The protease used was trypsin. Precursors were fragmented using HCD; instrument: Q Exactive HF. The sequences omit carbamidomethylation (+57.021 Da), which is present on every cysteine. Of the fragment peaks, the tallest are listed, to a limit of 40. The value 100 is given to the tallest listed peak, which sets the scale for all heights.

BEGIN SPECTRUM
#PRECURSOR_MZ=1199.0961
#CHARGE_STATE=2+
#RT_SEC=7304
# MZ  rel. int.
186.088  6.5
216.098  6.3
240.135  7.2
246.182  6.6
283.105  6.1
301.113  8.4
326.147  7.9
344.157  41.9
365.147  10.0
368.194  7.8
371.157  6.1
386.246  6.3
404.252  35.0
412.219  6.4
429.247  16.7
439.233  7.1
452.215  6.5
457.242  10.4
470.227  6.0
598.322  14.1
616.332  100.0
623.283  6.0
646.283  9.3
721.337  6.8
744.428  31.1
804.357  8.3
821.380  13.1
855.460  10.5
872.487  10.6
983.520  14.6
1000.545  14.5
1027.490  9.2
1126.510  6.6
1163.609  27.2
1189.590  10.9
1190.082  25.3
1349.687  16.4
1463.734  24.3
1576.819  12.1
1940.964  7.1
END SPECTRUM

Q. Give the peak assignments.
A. {"616.33": "y(6)", "344.16": "b(4)", "404.25": "y(4)", "744.43": "y(7)", "1163.61": "y(10)", "1463.73": "y(12)", "429.25": "a(5)", "1349.69": "y(11)", "983.52": "y(9)-NH3", "1000.55": "y(9)", "598.32": "y(6)-H2O", "821.38": "b(8)", "1576.82": "y(13)", "872.49": "y(8)", "855.46": "y(8)-NH3", "457.24": "b(5)", "365.15": "int. SNY", "804.36": "b(8)-NH3", "326.15": "b(4)-H2O", "1940.96": "y(16)", "439.23": "b(5)-H2O", "246.18": "y(2)", "186.09": "int. QG", "216.10": "int. SQ", "371.16": "int. PDGT", "470.23": "int. PDGTV"}

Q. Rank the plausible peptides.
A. ASQGISNYLNWYQQKPDGTVK
Chance of being right: 98%

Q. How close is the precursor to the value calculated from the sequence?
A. The error is +0.7 ppm, given a calculated m/z of 1199.0953.

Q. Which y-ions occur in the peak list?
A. y2, y4, y6, y7, y8, y9, y10, y11, y12, y13 and y16.

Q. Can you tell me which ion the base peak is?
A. The peak at m/z 616.332 belongs to y(6), i.e. the last 6 residues (PDGTVK), charge 1+.